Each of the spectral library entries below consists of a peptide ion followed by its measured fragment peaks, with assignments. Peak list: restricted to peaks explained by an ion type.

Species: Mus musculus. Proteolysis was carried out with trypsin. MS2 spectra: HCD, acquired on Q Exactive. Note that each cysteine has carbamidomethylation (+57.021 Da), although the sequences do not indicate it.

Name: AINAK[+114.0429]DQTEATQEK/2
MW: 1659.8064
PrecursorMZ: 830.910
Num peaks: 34
129.10 7 y(1)-H2O
130.09 5 y(1)-NH3
147.11 6 y(1)
157.13 52 a(2)
158.09 5 int NA-CO
185.13 36 b(2)
186.09 6 int NA
228.13 4 int IN
258.15 6 y(2)-H2O
276.15 14 y(2)
299.17 38 b(3)
370.21 18 b(4)
386.20 6 y(3)-H2O
387.19 6 y(3)-NH3
404.21 16 y(3)
428.22 22 b(7)++
505.26 35 y(4)
543.25 4 int NAK[+114.0429]D
576.30 36 y(5)
612.35 10 b(5)
646.31 17 y(10)++
681.83 19 y(11)++
705.34 25 y(6)
730.34 8 y(12)-NH3++
738.85 30 y(12)++
806.39 28 y(7)
821.90 6 p-H2O++
917.42 8 y(8)-NH3
934.44 23 y(8)
1049.47 100 y(9)
1291.60 41 y(10)
1362.63 29 y(11)
1476.71 7 y(12)
1477.71 7 y(12) iso1
Assignment confidence: very strong

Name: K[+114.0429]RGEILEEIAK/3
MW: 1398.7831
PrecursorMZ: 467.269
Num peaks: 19
102.06 20 immonium E
129.10 39 y(1)-H2O
130.09 21 y(1)-NH3
147.11 43 y(1)
200.14 9 y(2)-H2O
215.14 16 int EI-CO
218.15 62 y(2)
243.13 18 int EI
259.09 13 int EE
331.23 24 y(3)
351.70 13 y(6)++
372.18 22 int LEE
460.28 36 y(4)
571.31 21 y(5)-H2O
585.31 40 b(4)
589.32 100 y(5)
670.40 12 a(5)
698.39 34 b(5)
702.40 66 y(6)
Assignment confidence: very strong

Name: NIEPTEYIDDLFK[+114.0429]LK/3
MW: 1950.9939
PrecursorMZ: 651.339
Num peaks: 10
136.08 62 immonium Y
147.11 13 y(1)
199.11 13 int PT
200.14 100 a(2)
228.13 36 b(2)
502.33 18 y(3)
649.40 36 y(4)
877.51 20 y(6)
992.54 70 y(7)
1105.62 33 y(8)
Assignment confidence: very strong

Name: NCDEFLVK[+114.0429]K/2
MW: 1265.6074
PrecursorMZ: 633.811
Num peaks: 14
120.08 24 immonium F
129.10 98 y(1)-H2O
130.09 14 y(1)-NH3
133.04 22 immonium C(cam)
147.11 51 y(1)
275.08 70 b(2)
389.25 100 y(2)
390.11 16 b(3)
488.32 63 y(3)
576.79 17 y(8)++
601.40 49 y(4)
748.47 26 y(5)
877.51 27 y(6)
992.53 53 y(7)
Assignment confidence: very strong